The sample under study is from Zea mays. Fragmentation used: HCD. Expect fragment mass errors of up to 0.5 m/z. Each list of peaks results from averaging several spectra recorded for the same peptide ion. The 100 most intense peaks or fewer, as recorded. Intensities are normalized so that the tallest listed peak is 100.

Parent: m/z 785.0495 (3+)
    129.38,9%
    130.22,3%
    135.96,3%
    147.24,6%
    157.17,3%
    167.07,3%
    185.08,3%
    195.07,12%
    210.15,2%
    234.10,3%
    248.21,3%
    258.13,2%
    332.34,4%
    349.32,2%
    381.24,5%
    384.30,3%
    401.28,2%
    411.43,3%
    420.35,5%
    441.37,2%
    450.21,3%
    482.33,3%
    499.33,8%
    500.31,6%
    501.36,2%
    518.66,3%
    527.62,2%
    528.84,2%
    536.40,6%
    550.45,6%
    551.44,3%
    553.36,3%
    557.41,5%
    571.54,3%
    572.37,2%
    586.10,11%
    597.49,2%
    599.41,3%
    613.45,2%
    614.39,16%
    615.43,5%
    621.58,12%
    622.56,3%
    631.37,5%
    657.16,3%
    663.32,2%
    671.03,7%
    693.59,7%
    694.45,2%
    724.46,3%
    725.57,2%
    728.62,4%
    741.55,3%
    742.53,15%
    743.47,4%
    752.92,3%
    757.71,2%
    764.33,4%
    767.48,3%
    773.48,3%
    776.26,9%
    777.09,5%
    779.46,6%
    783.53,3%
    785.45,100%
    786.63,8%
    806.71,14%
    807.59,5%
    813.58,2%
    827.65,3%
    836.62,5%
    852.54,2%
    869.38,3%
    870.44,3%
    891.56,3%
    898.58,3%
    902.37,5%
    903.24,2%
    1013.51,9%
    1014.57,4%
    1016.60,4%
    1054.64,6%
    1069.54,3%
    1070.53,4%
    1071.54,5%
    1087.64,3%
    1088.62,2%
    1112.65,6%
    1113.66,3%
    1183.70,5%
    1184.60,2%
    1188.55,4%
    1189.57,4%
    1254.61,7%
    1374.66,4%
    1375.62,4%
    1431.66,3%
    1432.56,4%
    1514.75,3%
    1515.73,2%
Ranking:
1. RQVDDKPPYAAVDDTMTTTTK, 99%
Monoisotopic mass: 2352.1267 Da
Explained intensity: 36%
Cleavages seen: 15 of 20
Assigned peaks: b5 = 614.39 | b6 = 742.53 | y15^2 = 806.71 | b11^2 = 621.58 | b10^2 = 586.10 | y9 = 1013.51 | b4 = 499.33 | b12^2 = 671.03 | y12 = 1254.61 | parent-H2O^3 = 779.46 | y10 = 1112.65 | y1 = 147.24 | b9^2 = 550.45 | b16^2 = 902.37 | b5+i = 615.43 | y11 = 1183.70 | b7^2 = 420.35 | b15^2 = 836.62 | b13^2 = 728.62 | b6+i = 743.47 | y9+i = 1014.57 | y5 = 551.44 | y14 = 1514.75 | b15-H2O^2 = 827.65 | y10+i = 1113.66 | b4-NH3 = 482.33 | b3 = 384.30 | y2 = 248.21 | y8 = 898.58 | b6-H2O = 724.46 | y14+i = 1515.73 | y3 = 349.32 | y11+i = 1184.60